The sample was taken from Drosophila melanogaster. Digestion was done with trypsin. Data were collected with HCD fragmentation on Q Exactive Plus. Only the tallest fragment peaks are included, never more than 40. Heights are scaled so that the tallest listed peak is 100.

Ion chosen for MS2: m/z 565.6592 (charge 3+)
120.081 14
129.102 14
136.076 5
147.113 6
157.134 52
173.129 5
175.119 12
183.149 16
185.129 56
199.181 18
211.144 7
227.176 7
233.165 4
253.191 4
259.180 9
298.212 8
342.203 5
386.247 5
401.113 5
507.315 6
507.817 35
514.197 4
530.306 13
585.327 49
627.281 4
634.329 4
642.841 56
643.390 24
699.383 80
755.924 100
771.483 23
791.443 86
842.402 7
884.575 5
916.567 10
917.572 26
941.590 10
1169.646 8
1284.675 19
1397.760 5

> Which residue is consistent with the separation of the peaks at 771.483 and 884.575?
With a residue mass of 113.084, leucine or isoleucine (L/I) matches the gap of 113.092.

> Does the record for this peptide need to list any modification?
Yes. On the peptide: N-ethylmaleimide on C6.

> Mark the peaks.
y1 +R (175.12), y4 +NQL (530.31), y5 +L (643.39), y6 +K (771.48), y6++ (386.25), y7 +L (884.58), y8 +G (941.59), y9 +C[Nethylmaleimide] (1169.65), y9++ (585.33), y10 +D (1284.68), y10++ (642.84), y11 +L (1397.76), y11++ (699.38), y12++ +I (755.92), y13++ +A (791.44), b2 +IA (185.13), b3 +I (298.21), y10-NH3++ (634.33), a2 (157.13), internal-IL-CO (199.18), internal-IL (227.18), internal-ILD (342.20), internal-DC[Nethylmaleimide]G (401.11), internal-LDC[Nethylmaleimide]G (514.20)

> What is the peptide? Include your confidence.
IAILDC[Nethylmaleimide]GLKLNQLR (almost certain, 99%)

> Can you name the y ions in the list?
y1, y4, y5, y6, y7, y8, y9, y10, y11, y12 and y13.

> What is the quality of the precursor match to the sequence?
Against the calculated m/z of 565.6589, the error is +0.5 ppm.

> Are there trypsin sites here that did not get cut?
1 in total, after K9.